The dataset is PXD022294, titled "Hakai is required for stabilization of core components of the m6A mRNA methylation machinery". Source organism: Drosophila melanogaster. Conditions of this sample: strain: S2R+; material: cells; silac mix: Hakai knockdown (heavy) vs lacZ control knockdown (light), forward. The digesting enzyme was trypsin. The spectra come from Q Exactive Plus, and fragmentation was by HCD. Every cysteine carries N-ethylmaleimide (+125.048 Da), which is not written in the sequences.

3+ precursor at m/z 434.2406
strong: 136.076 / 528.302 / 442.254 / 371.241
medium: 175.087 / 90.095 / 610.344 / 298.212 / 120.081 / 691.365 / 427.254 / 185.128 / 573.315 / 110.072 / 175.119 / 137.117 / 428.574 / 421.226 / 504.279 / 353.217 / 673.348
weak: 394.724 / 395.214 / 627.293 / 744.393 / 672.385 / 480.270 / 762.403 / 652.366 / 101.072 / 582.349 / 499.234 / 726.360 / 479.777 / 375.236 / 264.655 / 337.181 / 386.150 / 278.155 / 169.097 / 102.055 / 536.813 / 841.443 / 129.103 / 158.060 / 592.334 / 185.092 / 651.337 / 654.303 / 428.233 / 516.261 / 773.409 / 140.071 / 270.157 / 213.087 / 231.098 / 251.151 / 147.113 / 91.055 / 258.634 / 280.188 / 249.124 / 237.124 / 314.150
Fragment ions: 185.128: y1, 298.212: y2, 427.254: y3, 528.302: y4, 264.655: y4 2+, 691.365: y5, 762.403: y6, 442.254: b4, 270.157: b5 2+, 610.344: b6, 773.409: b7, 337.181: y5-H2O 2+, 744.393: y6-H2O, 841.443: y7-H2O, 421.226: y7-H2O 2+, 592.334: b6-H2O, 582.349: a6, 428.233: prec-H2O 3+, 169.097: internal AP, 213.087: internal TE-H2O, 231.098: internal TE, 102.055: Imm-E, 120.081: Imm-F, 136.076: Imm-Y
Assignment: K(+8.01)FSAPAYTEIR(+10.01) (99%)
Monoisotopic mass: 1299.6942 Da
Precursor mass error: +4.4 ppm
Matched intensity: 53%
Source protein: serine C-palmitoyltransferase (lace, Q9U912)
Position in protein: 45-55
Order not fixed by the main ion series: K1-A4